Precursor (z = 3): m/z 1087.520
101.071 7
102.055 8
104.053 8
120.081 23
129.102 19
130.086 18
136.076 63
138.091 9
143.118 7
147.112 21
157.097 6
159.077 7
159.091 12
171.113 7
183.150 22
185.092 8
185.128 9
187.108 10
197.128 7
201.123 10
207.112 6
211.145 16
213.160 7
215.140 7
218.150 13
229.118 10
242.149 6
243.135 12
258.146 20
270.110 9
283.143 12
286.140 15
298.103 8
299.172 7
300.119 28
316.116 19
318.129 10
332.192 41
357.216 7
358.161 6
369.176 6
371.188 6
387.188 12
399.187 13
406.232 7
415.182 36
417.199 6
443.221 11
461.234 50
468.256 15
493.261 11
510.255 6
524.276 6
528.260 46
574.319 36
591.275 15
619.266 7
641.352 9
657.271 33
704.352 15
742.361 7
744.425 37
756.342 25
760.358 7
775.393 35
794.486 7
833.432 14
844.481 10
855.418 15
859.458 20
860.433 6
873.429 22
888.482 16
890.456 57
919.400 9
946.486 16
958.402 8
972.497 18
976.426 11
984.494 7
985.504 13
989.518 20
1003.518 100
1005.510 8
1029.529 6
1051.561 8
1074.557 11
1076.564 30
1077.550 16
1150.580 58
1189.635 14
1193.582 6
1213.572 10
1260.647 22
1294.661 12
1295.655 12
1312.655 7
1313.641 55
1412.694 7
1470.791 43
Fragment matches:
147.112 → y1+
218.150 → y2+
332.192 → y3+
461.234 → y4+
574.319 → y5+
744.425 → y7+
859.458 → y8+
946.486 → y9+
1003.518 → y10+
1150.580 → y11+
1313.641 → y12+
1412.694 → y13+
316.116 → b3+
415.182 → b4+
528.260 → b5+
641.352 → b6+
873.429 → b8+
972.497 → b9+
1029.529 → b10+
129.102 → y1-H2O+
130.086 → y1-NH3+
201.123 → y2-NH3+
443.221 → y4-H2O+
985.504 → y10-H2O+
493.261 → y10-H2O++
298.103 → b3-H2O+
510.255 → b5-H2O+
855.418 → b8-H2O+
102.055 → a1+
387.188 → a4+
143.118 → internal-GI-CO
157.097 → internal-VG
171.113 → internal-GI
185.092 → internal-PS
197.128 → internal-IT-H2O
213.160 → internal-VI
215.140 → internal-IT
229.118 → internal-VE
243.135 → internal-IE
286.140 → internal-ADV
300.119 → internal-PSD
358.161 → internal-VEE
399.187 → internal-PSDV
657.271 → internal-PSDVEE
104.053 → imm(M)
120.081 → imm(F)
136.076 → imm(Y)
Best hit: EADVIITMVGYPSDVEEVYFGSN[Deamidated]GIIENAK
How sure: firm
Mods: deamidation on N23
Formula: C145H222N32O51S
Monoisotopic mass: 3259.5482 Da
Intensity explained: 59%
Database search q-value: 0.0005
Protein: Uncharacterized oxidoreductase YkwC (ykwC, O34948)
Measured neutral mass: 3259.538 Da
Stretches of unproven order: E1-D3, T7-M8, Y11-E17, G24-I25

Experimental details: The specimen is from Bacillus subtilis subsp. subtilis str. 168. Recorded for this sample: strain: 168. Digestion was done with trypsin. Analysis was carried out on Q Exactive.